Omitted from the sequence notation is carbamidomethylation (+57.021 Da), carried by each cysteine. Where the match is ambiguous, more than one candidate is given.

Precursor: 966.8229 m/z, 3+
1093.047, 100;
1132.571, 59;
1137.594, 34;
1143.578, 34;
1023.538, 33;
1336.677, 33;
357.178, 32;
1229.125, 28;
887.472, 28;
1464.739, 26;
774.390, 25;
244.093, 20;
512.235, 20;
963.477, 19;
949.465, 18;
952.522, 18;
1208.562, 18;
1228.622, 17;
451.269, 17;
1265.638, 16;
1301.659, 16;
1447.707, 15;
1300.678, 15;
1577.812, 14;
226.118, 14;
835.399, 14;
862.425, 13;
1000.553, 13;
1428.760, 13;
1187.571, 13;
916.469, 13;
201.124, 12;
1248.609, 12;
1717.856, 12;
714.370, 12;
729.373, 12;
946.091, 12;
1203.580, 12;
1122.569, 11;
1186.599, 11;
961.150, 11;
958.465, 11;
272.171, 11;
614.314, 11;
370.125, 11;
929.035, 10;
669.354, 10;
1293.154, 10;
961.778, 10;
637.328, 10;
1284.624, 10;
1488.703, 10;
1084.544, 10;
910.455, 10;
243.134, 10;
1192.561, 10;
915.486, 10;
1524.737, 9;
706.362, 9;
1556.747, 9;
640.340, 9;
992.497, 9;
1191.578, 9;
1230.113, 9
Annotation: none made
Proposed sequence: no peptide assigned
Observed mass: 2897.447 Da

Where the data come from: The sample comes from Homo sapiens. Sample conditions: material: cells; extract: anti-Flag immunoprecipitation. Digestion was done with trypsin. How were the spectra acquired? On Q Exactive HF, using HCD.